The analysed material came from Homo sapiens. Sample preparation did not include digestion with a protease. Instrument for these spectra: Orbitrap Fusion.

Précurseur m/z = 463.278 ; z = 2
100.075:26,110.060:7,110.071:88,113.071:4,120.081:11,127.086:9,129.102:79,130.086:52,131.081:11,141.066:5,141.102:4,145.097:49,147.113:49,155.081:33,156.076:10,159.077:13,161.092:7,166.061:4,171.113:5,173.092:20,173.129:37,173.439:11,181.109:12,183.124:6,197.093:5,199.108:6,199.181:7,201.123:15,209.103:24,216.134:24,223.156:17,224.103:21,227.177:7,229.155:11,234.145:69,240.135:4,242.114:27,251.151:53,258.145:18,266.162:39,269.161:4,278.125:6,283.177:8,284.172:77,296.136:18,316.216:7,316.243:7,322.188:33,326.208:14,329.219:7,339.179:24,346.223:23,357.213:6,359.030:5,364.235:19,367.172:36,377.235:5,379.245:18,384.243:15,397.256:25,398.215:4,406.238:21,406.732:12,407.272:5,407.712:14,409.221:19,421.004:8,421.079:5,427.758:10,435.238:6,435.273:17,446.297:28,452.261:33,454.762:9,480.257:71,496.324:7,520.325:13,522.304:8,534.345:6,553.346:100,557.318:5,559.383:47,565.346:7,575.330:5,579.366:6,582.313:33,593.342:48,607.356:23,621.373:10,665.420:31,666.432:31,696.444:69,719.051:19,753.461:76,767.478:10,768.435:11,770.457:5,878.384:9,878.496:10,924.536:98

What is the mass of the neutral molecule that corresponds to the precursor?
The neutral mass is 924.541 Da, from (m/z − 1.00728) × 2.

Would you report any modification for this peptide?
The answer is no.

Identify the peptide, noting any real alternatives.
TASLGVIHK 0.98

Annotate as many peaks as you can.
* 110.07 = immonium H
* 129.10 = y1-H2O
* 130.09 = y1-NH3
* 145.10 = a2
* 147.11 = y1
* 155.08 = b2-H2O
* 173.09 = b2
* 240.14 = SLG-H2O internal
* 242.11 = b3-H2O
* 258.15 = SLG internal
* 266.16 = y2-H2O
* 284.17 = y2
* 357.21 = SLGV internal
* 377.24 = y7++
* 379.25 = y3-H2O
* 397.26 = y3
* 454.76 = precursor-NH3++
* 496.32 = y4
* 553.35 = y5
* 666.43 = y6
* 753.46 = y7

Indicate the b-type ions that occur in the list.
b2.

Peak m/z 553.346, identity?
The signal at m/z 553.346 corresponds to y5, namely the last 5 residues (GVIHK), charge 1+.